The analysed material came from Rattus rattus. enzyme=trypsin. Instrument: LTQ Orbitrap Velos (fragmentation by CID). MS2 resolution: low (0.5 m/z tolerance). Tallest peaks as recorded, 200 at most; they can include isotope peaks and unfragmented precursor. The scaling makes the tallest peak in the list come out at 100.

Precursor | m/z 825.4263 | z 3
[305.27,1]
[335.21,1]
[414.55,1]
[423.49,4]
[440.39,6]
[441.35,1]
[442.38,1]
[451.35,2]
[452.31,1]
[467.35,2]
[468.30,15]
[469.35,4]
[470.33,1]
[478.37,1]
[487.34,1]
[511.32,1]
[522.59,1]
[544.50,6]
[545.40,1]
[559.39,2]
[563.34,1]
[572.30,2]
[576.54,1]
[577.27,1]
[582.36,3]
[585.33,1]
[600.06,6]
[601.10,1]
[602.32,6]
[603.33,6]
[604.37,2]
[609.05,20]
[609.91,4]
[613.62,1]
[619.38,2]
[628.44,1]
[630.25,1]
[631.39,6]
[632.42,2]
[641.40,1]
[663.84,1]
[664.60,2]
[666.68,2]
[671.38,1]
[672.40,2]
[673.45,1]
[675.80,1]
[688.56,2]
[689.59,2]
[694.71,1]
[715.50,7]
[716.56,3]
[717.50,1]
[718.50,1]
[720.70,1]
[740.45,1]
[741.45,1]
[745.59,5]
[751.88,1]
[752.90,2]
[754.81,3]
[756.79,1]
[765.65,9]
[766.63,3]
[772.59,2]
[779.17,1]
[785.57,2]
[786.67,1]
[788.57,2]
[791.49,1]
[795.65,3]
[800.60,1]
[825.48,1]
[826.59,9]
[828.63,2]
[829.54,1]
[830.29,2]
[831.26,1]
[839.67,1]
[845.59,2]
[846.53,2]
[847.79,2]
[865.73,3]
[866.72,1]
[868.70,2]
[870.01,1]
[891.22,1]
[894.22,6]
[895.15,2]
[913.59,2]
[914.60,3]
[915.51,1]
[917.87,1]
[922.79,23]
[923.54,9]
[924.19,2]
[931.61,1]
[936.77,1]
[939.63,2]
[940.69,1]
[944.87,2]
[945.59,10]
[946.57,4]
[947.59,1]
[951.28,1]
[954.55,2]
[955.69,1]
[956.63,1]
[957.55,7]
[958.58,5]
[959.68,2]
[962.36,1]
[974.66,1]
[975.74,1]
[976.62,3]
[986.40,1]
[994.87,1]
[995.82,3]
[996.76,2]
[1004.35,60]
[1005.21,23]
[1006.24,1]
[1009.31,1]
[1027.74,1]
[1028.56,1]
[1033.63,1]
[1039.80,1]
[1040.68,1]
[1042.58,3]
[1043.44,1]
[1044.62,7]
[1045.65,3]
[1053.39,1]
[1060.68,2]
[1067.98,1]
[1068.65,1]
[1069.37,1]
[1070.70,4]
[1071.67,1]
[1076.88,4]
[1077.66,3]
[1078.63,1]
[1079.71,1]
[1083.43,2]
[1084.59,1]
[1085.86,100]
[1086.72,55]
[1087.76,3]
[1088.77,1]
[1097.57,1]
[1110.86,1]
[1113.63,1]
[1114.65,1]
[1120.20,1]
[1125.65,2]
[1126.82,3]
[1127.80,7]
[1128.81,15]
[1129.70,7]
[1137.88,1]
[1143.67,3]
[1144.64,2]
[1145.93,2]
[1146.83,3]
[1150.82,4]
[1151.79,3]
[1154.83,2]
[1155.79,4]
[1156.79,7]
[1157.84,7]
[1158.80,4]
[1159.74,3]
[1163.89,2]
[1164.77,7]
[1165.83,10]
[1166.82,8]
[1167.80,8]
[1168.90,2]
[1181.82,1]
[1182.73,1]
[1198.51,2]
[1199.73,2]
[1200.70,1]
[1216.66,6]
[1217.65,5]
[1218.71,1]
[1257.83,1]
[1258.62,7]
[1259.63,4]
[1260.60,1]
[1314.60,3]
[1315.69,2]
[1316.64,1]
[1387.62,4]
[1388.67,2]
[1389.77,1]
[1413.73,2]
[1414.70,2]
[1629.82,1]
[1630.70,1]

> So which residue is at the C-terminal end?
Residue: arginine (R).

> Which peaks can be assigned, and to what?
440.39 is a_1 | 468.30 is b_1 | 469.35 is b_1 iso1 | 602.32 is y_4-NH3 | 609.05 is y_9++ | 631.39 is b_2 | 632.42 is b_2 iso1 | 688.56 is b_3 | 745.59 is b_4 | 765.65 is y_12++ | 845.59 is y_6 | 865.73 is y_14++ | 894.22 is y_15++ | 922.79 is y_16++ | 945.59 is b_6 | 946.57 is b_6 iso1 | 957.55 is y_7-NH3 | 958.58 is y_7-NH3 iso1 | 1004.35 is y_17++ | 1044.62 is b_7 | 1045.65 is b_7 iso1 | 1143.67 is b_8 | 1144.64 is b_8 iso1 | 1150.82 is b_17++ | 1216.66 is y_9 | 1217.65 is y_9 iso1 | 1258.62 is b_9 | 1259.63 is b_9 iso1 | 1387.62 is b_10 | 1388.67 is b_10 iso1

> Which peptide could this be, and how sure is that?
(+304.21)-YYGGAEVVDEIELLC(+57.02)QRR (prob. 0.99)

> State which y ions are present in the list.
y6, y9, y12, y14, y15, y16 and y17.

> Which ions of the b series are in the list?
b1, b2, b3, b4, b6, b7, b8, b9, b10 and b17.

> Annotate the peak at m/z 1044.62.
The annotation at m/z 1044.62 is b_7, which stands for the first 7 residues (YYGGAEV), charge 1+.

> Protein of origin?
Serine hydroxymethyltransferase (Shmt2, A6HQW0, Rattus norvegicus), residues 105 to 122.